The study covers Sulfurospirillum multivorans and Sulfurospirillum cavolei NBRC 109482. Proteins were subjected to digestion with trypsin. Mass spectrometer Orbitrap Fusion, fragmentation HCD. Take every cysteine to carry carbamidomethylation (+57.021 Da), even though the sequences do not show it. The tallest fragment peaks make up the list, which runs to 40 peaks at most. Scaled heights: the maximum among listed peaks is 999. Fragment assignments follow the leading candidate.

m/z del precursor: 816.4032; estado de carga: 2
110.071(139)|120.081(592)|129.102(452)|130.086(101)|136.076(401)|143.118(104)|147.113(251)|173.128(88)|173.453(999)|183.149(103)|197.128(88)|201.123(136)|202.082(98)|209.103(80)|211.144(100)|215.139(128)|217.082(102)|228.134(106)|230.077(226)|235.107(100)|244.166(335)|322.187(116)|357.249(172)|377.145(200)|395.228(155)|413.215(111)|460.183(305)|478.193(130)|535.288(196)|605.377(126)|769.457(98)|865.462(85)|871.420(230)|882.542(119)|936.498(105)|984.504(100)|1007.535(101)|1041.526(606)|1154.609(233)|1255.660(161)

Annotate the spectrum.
{"147.113": "y(1)", "395.228": "y(3)", "871.420": "y(7)", "984.504": "y(8)", "1041.526": "y(9)", "1154.609": "y(10)", "1255.660": "y(11)", "230.077": "b(2)", "377.145": "b(3)", "478.193": "b(4)", "129.102": "y(1)-18", "130.086": "y(1)-17", "460.183": "b(4)-18", "202.082": "a(2)", "173.128": "internal VT-28", "197.128": "internal TI-18", "201.123": "internal VT", "215.139": "internal TI", "120.081": "immonium F"}

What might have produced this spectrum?
NDFTIGIFDDVTFK
Probability correct: 0.99

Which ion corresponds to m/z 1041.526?
The annotation at m/z 1041.526 is y(9), which stands for the last 9 residues (GIFDDVTFK), charge 1+.